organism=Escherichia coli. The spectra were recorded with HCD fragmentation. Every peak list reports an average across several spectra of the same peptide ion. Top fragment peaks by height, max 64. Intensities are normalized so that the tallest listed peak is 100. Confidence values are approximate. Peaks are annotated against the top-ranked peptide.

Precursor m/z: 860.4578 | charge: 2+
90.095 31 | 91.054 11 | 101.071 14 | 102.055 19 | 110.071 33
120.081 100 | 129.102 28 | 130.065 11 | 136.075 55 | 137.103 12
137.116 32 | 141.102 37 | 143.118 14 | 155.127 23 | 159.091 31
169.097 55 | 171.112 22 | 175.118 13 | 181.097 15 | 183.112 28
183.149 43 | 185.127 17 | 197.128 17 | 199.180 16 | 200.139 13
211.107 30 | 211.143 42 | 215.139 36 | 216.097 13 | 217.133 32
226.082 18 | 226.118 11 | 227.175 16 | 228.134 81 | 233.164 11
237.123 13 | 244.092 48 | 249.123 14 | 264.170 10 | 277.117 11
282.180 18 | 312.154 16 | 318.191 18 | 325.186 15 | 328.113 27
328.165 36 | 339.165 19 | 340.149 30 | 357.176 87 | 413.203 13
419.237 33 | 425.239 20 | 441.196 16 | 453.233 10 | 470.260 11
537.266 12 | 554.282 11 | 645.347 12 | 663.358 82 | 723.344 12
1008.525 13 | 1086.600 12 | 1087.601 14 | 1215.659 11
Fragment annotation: 155.127 y1, 318.191 y2, 419.237 y3, 663.358 y5, 1008.525 y8, 228.134 b2, 357.176 b3, 470.260 b4, 137.116 y1-H2O, 645.347 y5-H2O, 211.107 b2-NH3, 339.165 b3-H2O, 340.149 b3-NH3, 453.233 b4-NH3, 200.139 a2, 102.055 imm(E), 120.081 imm(F), 136.075 imm(Y)
Proposed sequence: LNELLEFPTPFTYK(+8.01)
Certainty: high, 99%
PTMs: a heavy SILAC label on K14; Chemical formula: C77[13C]6H122N14[15N]2O23; Backbone bonds with an ion: 8 of 13; Source protein: UPF0250 protein YbeD (ybeD, P0A8J4); Protein's organism: Escherichia coli; Order not fixed by the main ion series: L1-N2, L5-E6, F7-T9, P10-F11